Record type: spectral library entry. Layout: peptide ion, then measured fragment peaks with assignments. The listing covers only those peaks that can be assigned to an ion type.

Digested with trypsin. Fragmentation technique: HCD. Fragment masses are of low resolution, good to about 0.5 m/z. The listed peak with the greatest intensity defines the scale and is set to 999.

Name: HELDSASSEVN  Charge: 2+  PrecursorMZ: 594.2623
115.0 199 y1-H2O
116.0 213 y1-NH3
133.1 999 y1
215.1 265 y2-NH3
232.1 206 y2
239.0 194 a2
267.0 489 b2
362.2 312 b3-H2O
380.1 223 b3
495.2 296 b4
582.1 242 b5
635.2 411 b6-H2O
653.3 452 b6
654.3 241 b6 isotope
722.4 498 b7-H2O
791.3 288 y8-NH3
809.3 476 b8-H2O
810.4 136 b8-H2O isotope
827.3 354 b8
938.4 753 b9-H2O
956.4 668 b9
957.5 153 b9 isotope
How sure: 0.99

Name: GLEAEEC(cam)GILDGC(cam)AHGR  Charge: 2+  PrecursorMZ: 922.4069
143.1 989 a2
175.1 51 y1
232.1 164 y2
272.1 496 a3
300.1 611 b3
352.1 31 y3-NH3
369.1 122 y3
371.2 315 b4
440.2 83 y4
441.2 34 y4 isotope
472.1 35 a5
500.2 179 b5
501.1 45 b5 isotope
600.3 42 y5
629.2 88 b6
630.2 23 b6 isotope
640.2 61 y6-NH3
657.3 999 y6
658.2 169 y6 isotope
755.3 60 y7-NH3
772.3 379 y7
772.8 46 y14^2+
789.3 49 b7
828.3 30 b8-H2O
837.3 24 y15^2+
846.3 55 b8
847.2 25 b8 isotope
868.4 43 y8-NH3
885.4 652 y8
886.4 156 y8 isotope
931.4 22 a9
998.4 156 y9
999.4 53 y9 isotope
1037.4 24 y10-H2O
1055.5 537 y10
1056.5 142 y10 isotope
1198.5 94 y11-NH3
1199.4 28 y11-NH3 isotope
1215.5 532 y11
1216.5 168 y11 isotope
1326.5 85 y12-H2O
1344.5 385 y12
1345.5 140 y12 isotope
1455.5 61 y13-H2O
1473.6 234 y13
1526.6 38 y14-H2O
1527.6 39 y14-NH3
1544.6 433 y14
1545.6 155 y14 isotope
1655.6 31 y15-H2O
1673.6 106 y15
1674.7 45 y15 isotope
How sure: 0.99